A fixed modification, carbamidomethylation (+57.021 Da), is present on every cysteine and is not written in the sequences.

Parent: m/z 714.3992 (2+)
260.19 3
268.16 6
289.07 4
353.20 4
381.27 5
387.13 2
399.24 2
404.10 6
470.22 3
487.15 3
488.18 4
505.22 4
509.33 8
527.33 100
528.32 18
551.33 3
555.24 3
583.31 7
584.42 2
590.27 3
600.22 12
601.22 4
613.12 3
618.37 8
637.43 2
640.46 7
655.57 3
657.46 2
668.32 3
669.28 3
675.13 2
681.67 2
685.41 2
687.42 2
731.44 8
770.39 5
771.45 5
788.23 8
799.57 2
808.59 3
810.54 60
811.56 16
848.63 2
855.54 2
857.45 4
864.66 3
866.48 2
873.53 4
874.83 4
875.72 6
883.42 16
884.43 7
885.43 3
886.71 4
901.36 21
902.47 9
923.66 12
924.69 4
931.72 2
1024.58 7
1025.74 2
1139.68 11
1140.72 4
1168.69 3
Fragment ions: 260.19 y2, 527.33 y5, 640.46 y6, 810.54 y8, 923.66 y9, 1024.58 y10, 1139.68 y11, 289.07 b2, 404.10 b3, 505.22 b4, 618.37 b5, 731.44 b6, 901.36 b8, 1168.69 b11, 509.33 y5-H2O, 387.13 b3-NH3, 487.15 b4-H2O, 488.18 b4-NH3, 600.22 b5-H2O, 770.39 b7-H2O, 883.42 b8-H2O, 590.27 a5, 528.32 y5 13C, 811.56 y8 13C, 902.47 b8 13C, 924.69 y9 13C, 1025.74 y10 13C, 1140.72 y11 13C
Best candidate: CQDTILGIPGILK
Estimated confidence: 99%
Mods: only the fixed ones; Cleavages seen: 8 of 12; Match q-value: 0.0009; Observed mass: 1426.784 Da; Order taken from the database: C1-Q2, P9-I11, L12-K13

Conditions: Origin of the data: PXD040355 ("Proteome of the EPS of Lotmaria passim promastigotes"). Late-log promastigotes were incubated 16 h in serum-free BHT. The supernatant was filtered and ultracentrifuged at 100,000 x g. The pellet was concentrated by short SDS-PAGE, in-gel trypsin digested, desalted on C18, and analysed by reversed-phase LC-MS/MS on an LTQ Orbitrap Velos. Conditions of this sample: organism: Lotmaria passim; material: extracellular polymeric substances with extracellular vesicles from promastigotes; time: late-log phase; extract: 100,000 x g ultracentrifugation pellet, in-gel trypsin digest. Enzyme used for proteolysis: trypsin. How were the spectra acquired? On LTQ Orbitrap Velos, using CID. MS2 resolution: low (0.5 m/z tolerance).